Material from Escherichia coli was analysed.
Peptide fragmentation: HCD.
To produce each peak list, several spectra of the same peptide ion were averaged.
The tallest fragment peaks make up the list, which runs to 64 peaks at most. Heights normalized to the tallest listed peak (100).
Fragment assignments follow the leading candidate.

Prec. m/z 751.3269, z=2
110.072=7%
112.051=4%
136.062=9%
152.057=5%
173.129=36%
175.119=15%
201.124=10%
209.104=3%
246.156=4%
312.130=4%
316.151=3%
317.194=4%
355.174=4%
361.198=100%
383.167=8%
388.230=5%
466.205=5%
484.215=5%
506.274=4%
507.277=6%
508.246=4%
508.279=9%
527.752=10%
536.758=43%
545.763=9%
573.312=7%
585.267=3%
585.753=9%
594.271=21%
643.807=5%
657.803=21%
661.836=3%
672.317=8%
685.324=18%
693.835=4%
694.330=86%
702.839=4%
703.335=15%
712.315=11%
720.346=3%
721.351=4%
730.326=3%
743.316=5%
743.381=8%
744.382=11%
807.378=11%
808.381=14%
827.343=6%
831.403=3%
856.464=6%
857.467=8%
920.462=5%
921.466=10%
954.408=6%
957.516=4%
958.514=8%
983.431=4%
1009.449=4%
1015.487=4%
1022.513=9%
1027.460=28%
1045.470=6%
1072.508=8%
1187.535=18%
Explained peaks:
- 175.119: y1
- 807.378: y8
- 743.381: y8-CH4SO
- 383.167: b6-H3PO4
- 573.312: y6
- 856.464: y9-CH4SO
- 388.230: y4
- 920.462: y9
- 484.215: b7-H3PO4
- 246.156: y2
- 312.130: b5-H3PO4
- 317.194: y3
- 957.516: y10-CH4SO
- 720.346: y7
Proposed sequence: AGGGS[Phospho]ATLSM[Oxidation]GQAAAR - 50% or AGGGSAT[Phospho]LSM[Oxidation]GQAAAR - 40%
The peaks do not settle the modification site.
Source protein: Malate dehydrogenase (mdh, P61889)